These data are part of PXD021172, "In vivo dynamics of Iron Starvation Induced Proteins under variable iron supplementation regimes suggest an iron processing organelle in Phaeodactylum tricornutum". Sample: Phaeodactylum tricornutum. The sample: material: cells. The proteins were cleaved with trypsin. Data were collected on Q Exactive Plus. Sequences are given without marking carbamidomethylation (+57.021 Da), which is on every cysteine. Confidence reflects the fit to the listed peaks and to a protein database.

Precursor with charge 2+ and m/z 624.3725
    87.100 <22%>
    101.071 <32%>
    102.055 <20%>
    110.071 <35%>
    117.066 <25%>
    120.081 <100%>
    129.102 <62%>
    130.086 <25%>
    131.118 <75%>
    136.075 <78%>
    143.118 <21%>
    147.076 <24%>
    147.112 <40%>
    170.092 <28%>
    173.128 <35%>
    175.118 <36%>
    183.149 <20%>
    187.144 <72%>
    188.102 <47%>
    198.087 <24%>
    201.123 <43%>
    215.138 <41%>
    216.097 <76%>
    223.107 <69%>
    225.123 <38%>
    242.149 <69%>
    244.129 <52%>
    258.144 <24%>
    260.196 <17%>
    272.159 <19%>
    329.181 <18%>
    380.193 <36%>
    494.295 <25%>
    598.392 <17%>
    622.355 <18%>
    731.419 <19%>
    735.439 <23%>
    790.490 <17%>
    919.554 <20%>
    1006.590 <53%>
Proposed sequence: LQSALLQFSLK [99%]
Elemental formula: C58H98N14O16
Calculated mass: 1246.7285 Da
Bond coverage: 7 of 10
Order taken from the database: L1-Q2, A4-L5, F8-S9
Peak identities: immonium F = 120.081, b2 = 242.149, y1-H2O = 129.102, y9 = 1006.590, y1 = 147.112, b2-NH3 = 225.123, immonium Q = 101.071, y4 = 494.295, y1-NH3 = 130.086, y6 = 735.439, y8 = 919.554, int(SAL) = 272.159, b3 = 329.181, y5 = 622.355, y2 = 260.196